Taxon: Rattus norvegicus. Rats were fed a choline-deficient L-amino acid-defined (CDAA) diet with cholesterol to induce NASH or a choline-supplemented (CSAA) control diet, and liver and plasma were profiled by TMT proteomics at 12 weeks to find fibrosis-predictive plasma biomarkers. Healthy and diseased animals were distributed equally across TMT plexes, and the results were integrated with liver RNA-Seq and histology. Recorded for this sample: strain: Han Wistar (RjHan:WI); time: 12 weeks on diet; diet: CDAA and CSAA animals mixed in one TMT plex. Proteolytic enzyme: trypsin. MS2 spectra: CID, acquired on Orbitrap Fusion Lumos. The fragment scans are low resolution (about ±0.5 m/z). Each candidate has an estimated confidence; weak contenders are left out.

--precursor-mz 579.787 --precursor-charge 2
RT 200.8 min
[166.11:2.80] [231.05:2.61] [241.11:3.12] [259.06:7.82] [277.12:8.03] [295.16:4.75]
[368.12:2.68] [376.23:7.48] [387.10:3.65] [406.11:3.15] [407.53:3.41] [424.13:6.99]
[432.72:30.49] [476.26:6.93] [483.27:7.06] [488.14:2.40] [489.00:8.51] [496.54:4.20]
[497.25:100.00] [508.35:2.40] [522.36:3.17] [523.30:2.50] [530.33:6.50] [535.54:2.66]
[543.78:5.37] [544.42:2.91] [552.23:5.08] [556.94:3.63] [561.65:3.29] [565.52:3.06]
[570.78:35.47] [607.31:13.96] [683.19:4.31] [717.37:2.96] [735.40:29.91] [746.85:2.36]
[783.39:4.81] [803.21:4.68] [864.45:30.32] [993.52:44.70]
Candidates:
1. (+229.16)-FVMQEEF | 99%
Molecular formula: C51[13C]4H80N9[15N]O15S
Source protein: Protein disulfide-isomerase A3 (Pdia3, P11598)
Protein positions: 336-342
Residues the ladder does not order: F1-V2
Annotated peaks: y1 (166.11), y2 (295.16), y3 (424.13), y4 (552.23), y5 (683.19), b2 (476.26), b3 (607.31), b4 (735.40), b5 (864.45), b6 (993.52), y2-H2O (277.12), y3-H2O (406.11), b4-H2O (717.37), precursor-H2O++ (570.78)